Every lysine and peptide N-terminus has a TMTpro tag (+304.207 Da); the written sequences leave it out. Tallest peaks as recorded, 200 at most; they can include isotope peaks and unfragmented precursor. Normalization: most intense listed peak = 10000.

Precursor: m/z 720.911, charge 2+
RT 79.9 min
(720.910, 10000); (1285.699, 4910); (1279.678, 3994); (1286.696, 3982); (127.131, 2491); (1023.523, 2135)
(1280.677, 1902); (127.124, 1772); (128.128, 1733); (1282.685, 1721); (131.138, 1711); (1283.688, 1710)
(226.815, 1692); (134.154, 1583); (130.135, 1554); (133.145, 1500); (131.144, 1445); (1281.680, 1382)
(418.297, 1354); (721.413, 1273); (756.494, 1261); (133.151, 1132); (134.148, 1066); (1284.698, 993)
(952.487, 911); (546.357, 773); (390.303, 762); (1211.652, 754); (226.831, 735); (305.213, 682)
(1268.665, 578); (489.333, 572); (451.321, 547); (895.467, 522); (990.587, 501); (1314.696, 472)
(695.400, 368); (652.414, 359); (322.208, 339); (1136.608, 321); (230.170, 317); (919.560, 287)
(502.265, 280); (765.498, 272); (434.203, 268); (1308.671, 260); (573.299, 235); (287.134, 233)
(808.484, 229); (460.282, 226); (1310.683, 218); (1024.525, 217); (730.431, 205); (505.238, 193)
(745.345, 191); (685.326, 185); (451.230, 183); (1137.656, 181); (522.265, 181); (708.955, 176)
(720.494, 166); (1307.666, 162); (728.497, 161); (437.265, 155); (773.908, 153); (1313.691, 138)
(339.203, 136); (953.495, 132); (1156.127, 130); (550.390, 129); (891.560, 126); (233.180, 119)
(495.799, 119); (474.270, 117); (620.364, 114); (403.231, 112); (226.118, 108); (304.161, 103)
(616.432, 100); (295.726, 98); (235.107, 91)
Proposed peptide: IAGPLYAFER (secure, 99%)
Monoisotopic mass: 1439.8097 Da
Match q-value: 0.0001
Protein's organism: Bdellovibrio bacteriovorus
Precursor neutral mass: 1439.807 Da
Residues the ladder does not order: P4-L5, E9-R10
Peak assignments: precursor^2+ (720.91); tag reporter (127.13); y9 (1023.52); tag reporter (127.12); tag reporter (128.13); tag reporter (131.14); tag reporter (134.15); tag reporter (130.14); tag reporter (133.15); tag reporter (131.14); b1 (418.30); precursor^2+ 13C (721.41); b5 (756.49); tag reporter (133.15); tag reporter (134.15); y8 (952.49); b3 (546.36); a1 (390.30); tag ion (305.21); b2 (489.33); y7 (895.47); b7 (990.59); b6 (919.56); y3-NH3 (434.20); y2-NH3 (287.13); y9 13C (1024.53); y4-NH3 (505.24); y5 (685.33); y3 (451.23); b8 (1137.66); y4 (522.27); a5 (728.50); internal AGPL (339.20); y8 13C (953.50); a6 (891.56); internal AGP (226.12); y2 (304.16)

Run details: The material is from Bdellovibrio bacteriovorus HD100. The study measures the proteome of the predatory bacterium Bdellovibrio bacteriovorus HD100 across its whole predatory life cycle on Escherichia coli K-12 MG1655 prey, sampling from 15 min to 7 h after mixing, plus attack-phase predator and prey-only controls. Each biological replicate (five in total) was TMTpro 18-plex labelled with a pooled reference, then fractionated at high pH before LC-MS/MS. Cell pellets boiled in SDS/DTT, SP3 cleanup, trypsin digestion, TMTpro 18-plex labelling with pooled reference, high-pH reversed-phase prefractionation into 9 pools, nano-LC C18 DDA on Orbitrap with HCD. Conditions of this sample: strain: HD100 and K-12 MG1655; material: cell pellet; genotype: wild type; medium: Ca/HEPES buffer. Proteolysis: trypsin. Data acquired on Orbitrap Fusion Lumos.